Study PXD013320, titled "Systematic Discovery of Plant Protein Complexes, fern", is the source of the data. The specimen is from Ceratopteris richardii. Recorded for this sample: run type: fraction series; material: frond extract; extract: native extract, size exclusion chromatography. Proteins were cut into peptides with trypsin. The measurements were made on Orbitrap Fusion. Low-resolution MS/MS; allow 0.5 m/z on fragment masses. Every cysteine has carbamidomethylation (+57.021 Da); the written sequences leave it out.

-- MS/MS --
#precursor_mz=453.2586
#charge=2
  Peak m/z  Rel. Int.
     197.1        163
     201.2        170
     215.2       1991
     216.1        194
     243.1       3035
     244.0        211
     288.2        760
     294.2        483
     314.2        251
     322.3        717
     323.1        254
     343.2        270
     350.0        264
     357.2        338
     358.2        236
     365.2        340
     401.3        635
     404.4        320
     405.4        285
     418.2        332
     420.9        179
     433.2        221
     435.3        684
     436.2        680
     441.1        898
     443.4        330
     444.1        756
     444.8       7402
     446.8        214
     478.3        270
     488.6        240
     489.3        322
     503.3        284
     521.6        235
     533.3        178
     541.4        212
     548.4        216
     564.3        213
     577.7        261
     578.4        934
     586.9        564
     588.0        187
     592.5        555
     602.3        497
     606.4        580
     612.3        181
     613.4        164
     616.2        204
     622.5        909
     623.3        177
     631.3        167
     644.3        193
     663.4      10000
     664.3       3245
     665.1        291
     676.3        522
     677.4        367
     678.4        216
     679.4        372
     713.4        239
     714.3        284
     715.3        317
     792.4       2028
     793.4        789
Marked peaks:
294.2: y2
365.2: y3
478.3: y4
663.4: y6
792.4: y7
243.1: b2
314.2: b3
541.4: b5
612.3: b6
215.2: a2
664.3: y6 M+1
793.4: y7 M+1
Interpretation: IEANLAFK, 0.99
Molecular formula: C42H68N10O12; Theoretical neutral mass: 904.5018 Da; Share of listed intensity explained: 47%; Bond coverage: 6 of 7; Precursor neutral mass: 904.503 Da